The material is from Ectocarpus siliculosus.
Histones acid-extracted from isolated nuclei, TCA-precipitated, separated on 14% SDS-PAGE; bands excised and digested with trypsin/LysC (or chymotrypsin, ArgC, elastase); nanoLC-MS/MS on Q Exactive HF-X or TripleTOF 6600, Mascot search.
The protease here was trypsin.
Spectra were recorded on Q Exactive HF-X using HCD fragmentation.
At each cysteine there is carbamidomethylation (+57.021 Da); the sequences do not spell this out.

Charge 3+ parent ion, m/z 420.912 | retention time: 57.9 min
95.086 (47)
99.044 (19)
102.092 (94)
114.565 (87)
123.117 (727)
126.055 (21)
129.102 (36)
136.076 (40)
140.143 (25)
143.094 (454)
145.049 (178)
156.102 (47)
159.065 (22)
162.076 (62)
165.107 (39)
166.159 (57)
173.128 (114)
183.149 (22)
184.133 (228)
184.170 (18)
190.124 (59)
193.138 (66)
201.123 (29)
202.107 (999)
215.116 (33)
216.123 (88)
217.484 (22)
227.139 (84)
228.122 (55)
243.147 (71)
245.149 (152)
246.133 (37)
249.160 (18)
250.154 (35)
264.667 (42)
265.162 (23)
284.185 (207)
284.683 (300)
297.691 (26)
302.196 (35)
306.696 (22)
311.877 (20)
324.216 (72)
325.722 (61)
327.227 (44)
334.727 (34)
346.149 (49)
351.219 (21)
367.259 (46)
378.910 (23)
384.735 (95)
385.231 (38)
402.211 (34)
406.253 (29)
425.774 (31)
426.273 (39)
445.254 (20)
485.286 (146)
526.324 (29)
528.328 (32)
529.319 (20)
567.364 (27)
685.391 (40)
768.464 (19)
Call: SLEPLLEGFKK
Probability correct: 60%
Marked peaks: 129.10 (y(1)-H2O), 173.13 (a(2)), 201.12 (b(2))